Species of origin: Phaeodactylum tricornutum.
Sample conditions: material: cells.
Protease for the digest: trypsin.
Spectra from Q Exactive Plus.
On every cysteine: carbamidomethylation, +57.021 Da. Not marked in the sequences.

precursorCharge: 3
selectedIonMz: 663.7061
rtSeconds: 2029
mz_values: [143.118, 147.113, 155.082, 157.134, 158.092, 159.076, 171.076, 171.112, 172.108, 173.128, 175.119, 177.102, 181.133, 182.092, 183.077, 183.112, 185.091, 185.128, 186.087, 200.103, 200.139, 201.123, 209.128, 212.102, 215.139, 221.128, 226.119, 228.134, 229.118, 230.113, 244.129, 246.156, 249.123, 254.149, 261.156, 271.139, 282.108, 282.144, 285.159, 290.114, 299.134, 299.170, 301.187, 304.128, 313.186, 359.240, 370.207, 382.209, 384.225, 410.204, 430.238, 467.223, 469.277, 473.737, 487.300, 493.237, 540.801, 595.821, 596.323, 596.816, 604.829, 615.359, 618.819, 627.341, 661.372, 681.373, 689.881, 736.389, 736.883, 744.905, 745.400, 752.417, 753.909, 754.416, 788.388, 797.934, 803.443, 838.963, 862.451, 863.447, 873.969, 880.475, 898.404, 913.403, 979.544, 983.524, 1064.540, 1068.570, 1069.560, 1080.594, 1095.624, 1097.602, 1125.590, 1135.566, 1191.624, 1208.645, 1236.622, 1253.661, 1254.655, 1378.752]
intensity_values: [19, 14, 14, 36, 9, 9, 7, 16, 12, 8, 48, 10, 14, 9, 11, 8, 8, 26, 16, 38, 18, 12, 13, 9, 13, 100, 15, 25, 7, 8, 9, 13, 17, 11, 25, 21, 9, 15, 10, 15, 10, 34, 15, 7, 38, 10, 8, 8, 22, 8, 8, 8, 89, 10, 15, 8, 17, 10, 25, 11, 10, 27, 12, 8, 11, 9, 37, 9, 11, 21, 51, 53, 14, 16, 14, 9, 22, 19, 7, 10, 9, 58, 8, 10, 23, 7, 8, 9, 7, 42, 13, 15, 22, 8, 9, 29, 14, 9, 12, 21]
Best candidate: LAQAVQGLQTVQHQQLAR - 99%
Mods: none
Molecular formula: C85H145N29O26
Precursor error: +2.5 ppm
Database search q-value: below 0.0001
From protein: SUN domain-containing protein (PHATR_46912, B5Y466)
Residues: 285-302
Organism: Phaeodactylum tricornutum
Measured neutral mass: 1988.096 Da
Stretches of unproven order: L1-A2
Fragment ions: 880.475: y7+; 752.417: y6+; 745.400: y13-NH3++; 175.119: y1+; 1080.594: y9+; 200.103: AQ internal; 313.186: b3+; 689.881: y12++; 157.134: a2+; 299.170: QAV internal; 1208.645: y10+; 615.359: y5+; 185.128: b2+; 228.134: VQ internal; 979.544: y8+; 803.443: y14++; 384.225: b4+; 271.139: AQA internal; 1378.752: y12+; 744.905: y13-H2O++; 838.963: y15++; 143.118: AV-CO internal; 200.139: VQ-CO internal; 540.801: y9++; 186.087: QG internal; 171.112: AV internal; 754.416: y13++ iso1; 487.300: y4+; 753.909: y13++; 246.156: y2+; 201.123: TV internal; 172.108: AQ-CO internal; 661.372: y11++; 863.447: y7-NH3+; 604.829: y10++; 595.821: y10-H2O++; 359.240: y3+; 212.102: QT-H2O internal; 1191.624: y10-NH3+; 158.092: y1-NH3+; 681.373: y12-NH3++; 173.128: TV-CO internal; 183.112: TV-H2O internal; 230.113: QT internal; 370.207: QQL internal